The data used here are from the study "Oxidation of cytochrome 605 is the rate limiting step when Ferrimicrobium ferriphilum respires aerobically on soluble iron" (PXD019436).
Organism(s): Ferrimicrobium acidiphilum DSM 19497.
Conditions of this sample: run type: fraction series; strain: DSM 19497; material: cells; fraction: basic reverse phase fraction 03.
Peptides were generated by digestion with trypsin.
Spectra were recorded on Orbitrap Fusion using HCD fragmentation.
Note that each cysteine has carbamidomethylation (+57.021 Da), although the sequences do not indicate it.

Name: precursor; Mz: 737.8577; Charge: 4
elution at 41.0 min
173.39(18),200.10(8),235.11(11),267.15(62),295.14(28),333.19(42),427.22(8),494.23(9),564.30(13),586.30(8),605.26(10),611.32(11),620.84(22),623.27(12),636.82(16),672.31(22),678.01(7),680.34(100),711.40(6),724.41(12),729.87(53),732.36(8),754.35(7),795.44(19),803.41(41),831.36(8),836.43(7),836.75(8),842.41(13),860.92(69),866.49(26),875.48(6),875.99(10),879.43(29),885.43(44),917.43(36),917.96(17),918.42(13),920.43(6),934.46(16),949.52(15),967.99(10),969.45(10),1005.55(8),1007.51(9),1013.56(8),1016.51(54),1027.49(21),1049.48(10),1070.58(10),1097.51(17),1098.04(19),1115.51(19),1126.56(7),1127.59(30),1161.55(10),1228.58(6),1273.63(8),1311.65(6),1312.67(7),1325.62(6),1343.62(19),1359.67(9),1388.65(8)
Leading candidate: FFESDKYPTIDFVSTAIRPNGDDWK (very high)
PTMs: none; Molecular formula: C136H194N32O42; Explained intensity: 61%; Bonds covered: 15 of 24; Protein match: Protein YceI (yceI, A0A0D8FS63); Species: Ferrimicrobium acidiphilum; Cleavage: one end was not made by the enzyme
Fragment ions: y12++ 680.34, y15++ 860.92, a2 267.15, y18++ 1016.51, y13++ 729.87, y23+++ 885.43, y2 333.19, y14++ 803.41, b2 295.14, b11++ 672.31, y19++ 1098.04, b11 1343.62, b9 1115.51, y11++ 636.82, y24+++ 934.46, y22+++ 842.41, y8-H2O 969.45, y17++ 967.99, y18-H2O++ 1007.51, int. SDKY 494.23, y12 1359.67, y7 831.36, y10++ 586.30, y19+++ 732.36, int. PTID 427.22, y18+++ 678.01, b6 754.35, b10 1228.58, b11-H2O 1325.62